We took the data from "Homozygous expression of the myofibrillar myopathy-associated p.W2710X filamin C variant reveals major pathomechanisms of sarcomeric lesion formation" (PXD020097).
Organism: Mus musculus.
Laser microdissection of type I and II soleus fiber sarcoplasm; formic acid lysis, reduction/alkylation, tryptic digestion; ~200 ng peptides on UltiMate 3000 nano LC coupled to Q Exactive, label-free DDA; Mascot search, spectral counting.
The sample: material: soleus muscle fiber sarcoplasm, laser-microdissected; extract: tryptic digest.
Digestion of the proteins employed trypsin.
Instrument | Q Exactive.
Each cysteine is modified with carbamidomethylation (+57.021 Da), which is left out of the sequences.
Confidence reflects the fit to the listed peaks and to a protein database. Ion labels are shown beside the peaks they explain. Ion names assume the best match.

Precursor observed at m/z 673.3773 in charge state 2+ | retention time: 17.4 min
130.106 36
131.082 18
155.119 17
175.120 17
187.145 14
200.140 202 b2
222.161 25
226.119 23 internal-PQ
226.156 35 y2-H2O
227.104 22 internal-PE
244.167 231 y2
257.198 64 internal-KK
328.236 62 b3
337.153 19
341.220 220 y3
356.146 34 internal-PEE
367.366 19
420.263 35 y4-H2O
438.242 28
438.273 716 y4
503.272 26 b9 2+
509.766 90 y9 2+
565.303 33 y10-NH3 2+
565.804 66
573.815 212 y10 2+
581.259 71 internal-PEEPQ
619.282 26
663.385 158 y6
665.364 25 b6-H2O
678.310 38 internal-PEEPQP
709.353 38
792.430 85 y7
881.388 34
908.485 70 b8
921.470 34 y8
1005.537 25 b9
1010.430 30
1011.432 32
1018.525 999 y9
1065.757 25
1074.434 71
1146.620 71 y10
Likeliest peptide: AKKPEEPQPPPK [99%]
Matched intensity: 87%; Bond coverage: 8 of 11; Source protein: Titin (Ttn, A2ASS6); Location: 12763-12774; Protein's organism: Mus musculus; Precursor neutral mass: 1344.740 Da; Stretches of unproven order: A1-K2, P7-Q8, P11-K12